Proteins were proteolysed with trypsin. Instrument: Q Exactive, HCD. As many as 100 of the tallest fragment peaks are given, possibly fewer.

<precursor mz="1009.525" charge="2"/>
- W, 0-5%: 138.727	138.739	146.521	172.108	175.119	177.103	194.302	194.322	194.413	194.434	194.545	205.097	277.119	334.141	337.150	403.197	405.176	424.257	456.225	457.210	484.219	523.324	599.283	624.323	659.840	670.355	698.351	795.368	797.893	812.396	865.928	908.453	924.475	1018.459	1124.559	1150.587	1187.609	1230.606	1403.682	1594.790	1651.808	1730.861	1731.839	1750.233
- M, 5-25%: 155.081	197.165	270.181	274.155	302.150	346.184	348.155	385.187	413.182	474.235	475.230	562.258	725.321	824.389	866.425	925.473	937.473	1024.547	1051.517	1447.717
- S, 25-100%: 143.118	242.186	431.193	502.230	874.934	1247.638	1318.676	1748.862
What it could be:
1. [Carbamidomethyl]-LVPGFEAPVNLVYSEGNR (80%)
Identified fragments: y1 +R (175.119), y3 +GN (346.184), y4 +E (475.230), y5 +S (562.258), y6 +Y (725.321), y7 +V (824.389), y8 +L (937.473), y9 +N (1051.517), y10 +V (1150.587), y11 +P (1247.638), y11 2+ (624.323), y12 +A (1318.676), y12 2+ (659.840), y13 +E (1447.717), y14 +F (1594.790), y14 2+ (797.893), y15 +G (1651.808), y16 +P (1748.862), y16 2+ (874.934), y17 2+ +V (924.475), b2 +[Carbamidomethyl]-LV (270.181), b4 +PG (424.257), y4-H2O (457.210), y11-NH3 (1230.606), y16-H2O (1730.861), y16-NH3 (1731.839), y16-H2O 2+ (865.928), y16-NH3 2+ (866.425), a1 (143.118), a2 (242.186), int(PG) (155.081), int(GF-CO) (177.103), int(GF) (205.097), int(FE) (277.119), int(PGF) (302.150), int(GFE) (334.141), int(FEA) (348.155), int(GFEA) (405.176), int(PGFE) (431.193), int(PGFEA) (502.230), int(PVNLV) (523.324), int(PGFEAP) (599.283)